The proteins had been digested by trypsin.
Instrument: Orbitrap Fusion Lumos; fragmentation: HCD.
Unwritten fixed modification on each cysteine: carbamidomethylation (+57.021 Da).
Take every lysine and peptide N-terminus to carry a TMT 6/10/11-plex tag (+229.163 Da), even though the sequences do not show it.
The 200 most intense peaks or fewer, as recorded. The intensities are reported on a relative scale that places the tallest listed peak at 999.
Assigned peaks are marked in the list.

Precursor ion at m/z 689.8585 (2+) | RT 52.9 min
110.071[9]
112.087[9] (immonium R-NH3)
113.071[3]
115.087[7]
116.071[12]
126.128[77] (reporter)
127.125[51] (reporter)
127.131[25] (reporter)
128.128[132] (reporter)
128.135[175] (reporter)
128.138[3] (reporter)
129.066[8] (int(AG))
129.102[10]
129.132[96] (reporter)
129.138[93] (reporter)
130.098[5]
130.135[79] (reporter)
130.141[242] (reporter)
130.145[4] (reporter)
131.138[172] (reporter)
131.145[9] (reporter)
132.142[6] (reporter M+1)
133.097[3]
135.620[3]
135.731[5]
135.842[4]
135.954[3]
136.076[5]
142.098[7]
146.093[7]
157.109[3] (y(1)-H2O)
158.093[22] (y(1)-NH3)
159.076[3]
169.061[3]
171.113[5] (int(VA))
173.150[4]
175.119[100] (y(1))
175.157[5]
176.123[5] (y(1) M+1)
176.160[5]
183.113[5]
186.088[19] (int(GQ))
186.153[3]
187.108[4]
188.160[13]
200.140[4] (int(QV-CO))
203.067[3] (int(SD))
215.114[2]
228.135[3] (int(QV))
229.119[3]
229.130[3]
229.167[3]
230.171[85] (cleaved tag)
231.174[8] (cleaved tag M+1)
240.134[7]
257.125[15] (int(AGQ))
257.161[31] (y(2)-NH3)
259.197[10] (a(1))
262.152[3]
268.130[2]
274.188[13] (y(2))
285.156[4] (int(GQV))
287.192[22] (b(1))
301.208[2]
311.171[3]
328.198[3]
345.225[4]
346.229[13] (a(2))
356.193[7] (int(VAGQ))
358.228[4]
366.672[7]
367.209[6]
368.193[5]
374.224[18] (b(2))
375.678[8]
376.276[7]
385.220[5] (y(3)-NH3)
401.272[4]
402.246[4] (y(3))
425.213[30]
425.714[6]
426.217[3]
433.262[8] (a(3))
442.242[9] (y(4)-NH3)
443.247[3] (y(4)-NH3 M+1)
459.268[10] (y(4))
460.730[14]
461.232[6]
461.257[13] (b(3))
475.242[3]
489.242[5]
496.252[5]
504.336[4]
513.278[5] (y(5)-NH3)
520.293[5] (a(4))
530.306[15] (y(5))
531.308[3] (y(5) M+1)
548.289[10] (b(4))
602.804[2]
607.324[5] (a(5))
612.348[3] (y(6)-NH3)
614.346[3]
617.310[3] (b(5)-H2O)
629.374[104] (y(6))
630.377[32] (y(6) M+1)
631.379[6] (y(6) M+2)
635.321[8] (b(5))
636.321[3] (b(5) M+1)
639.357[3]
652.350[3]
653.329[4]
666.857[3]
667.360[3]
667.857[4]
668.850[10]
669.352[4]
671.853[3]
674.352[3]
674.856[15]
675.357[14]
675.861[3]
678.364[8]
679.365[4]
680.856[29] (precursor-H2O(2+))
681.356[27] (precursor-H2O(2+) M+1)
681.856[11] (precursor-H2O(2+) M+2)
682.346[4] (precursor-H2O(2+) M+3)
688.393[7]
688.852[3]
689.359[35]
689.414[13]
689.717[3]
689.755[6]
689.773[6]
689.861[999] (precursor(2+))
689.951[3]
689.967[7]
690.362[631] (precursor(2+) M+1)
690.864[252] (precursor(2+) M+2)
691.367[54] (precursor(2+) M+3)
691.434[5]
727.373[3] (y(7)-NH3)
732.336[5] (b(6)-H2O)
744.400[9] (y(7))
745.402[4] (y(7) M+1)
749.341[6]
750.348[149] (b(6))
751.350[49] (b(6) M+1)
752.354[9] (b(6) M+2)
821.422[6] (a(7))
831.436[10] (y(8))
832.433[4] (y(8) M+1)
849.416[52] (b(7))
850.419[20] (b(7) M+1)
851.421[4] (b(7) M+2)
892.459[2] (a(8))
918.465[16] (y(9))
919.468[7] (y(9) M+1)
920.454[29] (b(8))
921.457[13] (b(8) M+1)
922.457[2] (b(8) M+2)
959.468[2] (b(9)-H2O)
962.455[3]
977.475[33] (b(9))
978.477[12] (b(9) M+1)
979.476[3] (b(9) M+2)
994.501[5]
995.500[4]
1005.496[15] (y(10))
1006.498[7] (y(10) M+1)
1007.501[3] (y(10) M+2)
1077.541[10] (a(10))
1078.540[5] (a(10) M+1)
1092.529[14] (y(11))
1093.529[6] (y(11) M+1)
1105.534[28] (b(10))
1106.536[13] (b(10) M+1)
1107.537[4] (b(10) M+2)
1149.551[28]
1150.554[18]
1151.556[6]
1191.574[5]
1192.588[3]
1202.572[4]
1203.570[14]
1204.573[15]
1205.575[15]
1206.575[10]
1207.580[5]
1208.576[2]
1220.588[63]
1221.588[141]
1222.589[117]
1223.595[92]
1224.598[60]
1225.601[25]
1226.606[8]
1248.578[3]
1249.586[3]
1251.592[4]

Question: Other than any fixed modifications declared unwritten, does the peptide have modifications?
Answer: The answer is no.

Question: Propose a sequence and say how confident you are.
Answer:
#1 GSSSSDVAGQVR	99%